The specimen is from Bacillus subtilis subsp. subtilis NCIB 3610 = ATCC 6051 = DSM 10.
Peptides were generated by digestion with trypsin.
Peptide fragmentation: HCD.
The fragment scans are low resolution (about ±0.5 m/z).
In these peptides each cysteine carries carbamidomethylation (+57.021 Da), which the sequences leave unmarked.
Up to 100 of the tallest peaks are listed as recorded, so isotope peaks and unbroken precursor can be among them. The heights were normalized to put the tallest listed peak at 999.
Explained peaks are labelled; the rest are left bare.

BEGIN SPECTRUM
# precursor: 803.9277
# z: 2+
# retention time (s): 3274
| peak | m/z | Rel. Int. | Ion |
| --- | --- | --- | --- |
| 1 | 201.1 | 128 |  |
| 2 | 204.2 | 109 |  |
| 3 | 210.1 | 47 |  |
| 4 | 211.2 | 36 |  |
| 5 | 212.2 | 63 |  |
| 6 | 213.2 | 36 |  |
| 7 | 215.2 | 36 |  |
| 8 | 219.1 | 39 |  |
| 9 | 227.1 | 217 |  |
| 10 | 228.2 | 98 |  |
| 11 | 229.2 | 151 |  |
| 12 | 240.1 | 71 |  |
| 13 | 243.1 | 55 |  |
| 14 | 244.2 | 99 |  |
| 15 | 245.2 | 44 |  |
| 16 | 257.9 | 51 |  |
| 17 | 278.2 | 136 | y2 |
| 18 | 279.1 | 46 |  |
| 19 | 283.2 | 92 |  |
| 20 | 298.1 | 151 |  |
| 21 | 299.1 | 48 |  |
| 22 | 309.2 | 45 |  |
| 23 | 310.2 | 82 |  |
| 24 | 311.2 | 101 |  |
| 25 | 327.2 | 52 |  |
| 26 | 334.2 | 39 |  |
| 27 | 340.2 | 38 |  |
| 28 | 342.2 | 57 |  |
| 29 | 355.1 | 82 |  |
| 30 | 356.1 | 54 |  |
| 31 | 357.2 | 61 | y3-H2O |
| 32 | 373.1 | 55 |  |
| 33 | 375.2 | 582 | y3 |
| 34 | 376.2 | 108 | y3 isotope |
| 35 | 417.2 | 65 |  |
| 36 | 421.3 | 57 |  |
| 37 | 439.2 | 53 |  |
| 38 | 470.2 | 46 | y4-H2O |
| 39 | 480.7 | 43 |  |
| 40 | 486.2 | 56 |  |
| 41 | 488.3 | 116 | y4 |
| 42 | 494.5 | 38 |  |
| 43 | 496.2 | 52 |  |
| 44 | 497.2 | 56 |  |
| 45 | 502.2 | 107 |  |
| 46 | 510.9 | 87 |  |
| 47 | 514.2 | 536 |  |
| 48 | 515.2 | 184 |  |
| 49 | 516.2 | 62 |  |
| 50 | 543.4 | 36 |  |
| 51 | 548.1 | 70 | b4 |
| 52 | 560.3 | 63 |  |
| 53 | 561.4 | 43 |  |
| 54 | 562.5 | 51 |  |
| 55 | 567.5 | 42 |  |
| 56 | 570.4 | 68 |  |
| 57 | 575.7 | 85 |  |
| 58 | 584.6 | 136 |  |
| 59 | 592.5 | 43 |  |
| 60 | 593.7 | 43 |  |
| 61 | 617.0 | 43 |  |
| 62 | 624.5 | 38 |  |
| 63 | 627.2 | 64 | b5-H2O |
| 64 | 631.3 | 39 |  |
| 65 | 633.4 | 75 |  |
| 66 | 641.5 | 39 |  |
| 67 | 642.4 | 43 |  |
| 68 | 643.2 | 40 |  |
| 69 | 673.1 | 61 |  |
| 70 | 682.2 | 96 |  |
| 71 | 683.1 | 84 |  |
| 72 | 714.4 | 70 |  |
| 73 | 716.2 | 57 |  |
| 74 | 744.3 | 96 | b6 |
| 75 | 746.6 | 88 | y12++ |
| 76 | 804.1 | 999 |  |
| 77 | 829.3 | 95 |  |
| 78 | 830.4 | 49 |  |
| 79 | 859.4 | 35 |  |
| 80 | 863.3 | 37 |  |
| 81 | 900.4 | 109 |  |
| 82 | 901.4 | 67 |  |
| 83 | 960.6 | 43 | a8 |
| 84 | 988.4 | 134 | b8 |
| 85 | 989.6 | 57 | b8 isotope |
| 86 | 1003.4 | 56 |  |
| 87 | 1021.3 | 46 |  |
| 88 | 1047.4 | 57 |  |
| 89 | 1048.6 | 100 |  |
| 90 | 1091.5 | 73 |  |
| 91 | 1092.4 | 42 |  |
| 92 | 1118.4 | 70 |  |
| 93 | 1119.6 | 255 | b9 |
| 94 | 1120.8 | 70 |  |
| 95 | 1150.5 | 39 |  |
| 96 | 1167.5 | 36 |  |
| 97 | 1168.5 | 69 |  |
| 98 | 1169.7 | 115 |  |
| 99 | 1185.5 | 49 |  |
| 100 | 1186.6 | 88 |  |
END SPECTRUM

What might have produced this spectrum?
DYLRPVPFMLPMK
Confidence: 0.99

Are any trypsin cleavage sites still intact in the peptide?
No, none.

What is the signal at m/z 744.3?
m/z 744.3 corresponds to b6, i.e. the first 6 residues (DYLRPV), charge 1+.

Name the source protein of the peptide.
ATP synthase subunit a (atpB, P37813), residues 143 to 155.

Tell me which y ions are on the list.
y2, y3, y4 and y12.